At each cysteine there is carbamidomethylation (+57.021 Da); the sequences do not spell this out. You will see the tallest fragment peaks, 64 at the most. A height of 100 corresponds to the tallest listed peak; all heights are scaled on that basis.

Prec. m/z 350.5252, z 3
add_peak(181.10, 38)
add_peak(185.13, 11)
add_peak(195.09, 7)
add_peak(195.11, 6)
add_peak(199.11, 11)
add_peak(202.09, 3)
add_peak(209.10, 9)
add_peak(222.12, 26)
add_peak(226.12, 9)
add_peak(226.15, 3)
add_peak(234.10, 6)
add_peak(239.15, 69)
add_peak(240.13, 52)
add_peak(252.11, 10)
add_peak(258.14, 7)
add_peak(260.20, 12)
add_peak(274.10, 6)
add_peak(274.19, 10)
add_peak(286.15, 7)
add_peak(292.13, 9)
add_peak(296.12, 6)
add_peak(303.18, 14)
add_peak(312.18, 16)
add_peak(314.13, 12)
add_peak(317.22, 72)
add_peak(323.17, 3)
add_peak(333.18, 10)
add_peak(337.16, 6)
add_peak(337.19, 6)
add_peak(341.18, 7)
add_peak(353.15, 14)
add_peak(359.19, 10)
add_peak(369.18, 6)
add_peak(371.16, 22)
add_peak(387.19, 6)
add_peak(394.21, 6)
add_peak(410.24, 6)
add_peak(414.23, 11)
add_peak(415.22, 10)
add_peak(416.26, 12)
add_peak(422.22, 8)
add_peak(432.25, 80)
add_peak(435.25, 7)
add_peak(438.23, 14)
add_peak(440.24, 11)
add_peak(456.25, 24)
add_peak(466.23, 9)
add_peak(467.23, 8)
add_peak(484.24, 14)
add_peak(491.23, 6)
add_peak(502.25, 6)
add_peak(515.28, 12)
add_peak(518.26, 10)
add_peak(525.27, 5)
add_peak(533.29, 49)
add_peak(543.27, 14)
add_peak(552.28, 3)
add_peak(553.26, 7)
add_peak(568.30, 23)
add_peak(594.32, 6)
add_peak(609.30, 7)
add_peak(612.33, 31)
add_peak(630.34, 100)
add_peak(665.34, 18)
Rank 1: YQKPTN[+0.9840]GIK, probability 0.99
Modifications: deamidation on N6
Molecular formula: C47H76N12O15
Precursor error: -1.5 ppm
Share of listed intensity explained: 44%
Bonds covered: 6 of 8
Neutral mass: 1048.554 Da
Assignments:
y5-H2O++	258.14
y2	260.20
internal-TN[+0.9840]G	274.10
b2	292.13
internal-PTN[+0.9840]-H2O	296.12
internal-PTN[+0.9840]	314.13
y3	317.22
internal-PTN[+0.9840]G	371.16
internal-TN[+0.9840]GI	387.19
y4-H2O	414.23
y4-NH3	415.22
y4	432.25
internal-PTN[+0.9840]GI	484.24
y5-H2O	515.28
y5	533.29
y6-H2O	612.33
y6	630.34

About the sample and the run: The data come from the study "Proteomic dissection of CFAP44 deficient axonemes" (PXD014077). Source species: Leishmania mexicana MHOM/GT/2001/U1103. Experimental condition: strain: MHOM/GT/2001/U1103 Cas9 T7; material: flagellar skeletons (axonemes) of promastigotes; genotype: parental (Cas9 T7); extract: detergent- and salt-insoluble flagellar skeleton fraction. Proteolysis was carried out with trypsin. Acquisition: HCD on Q Exactive.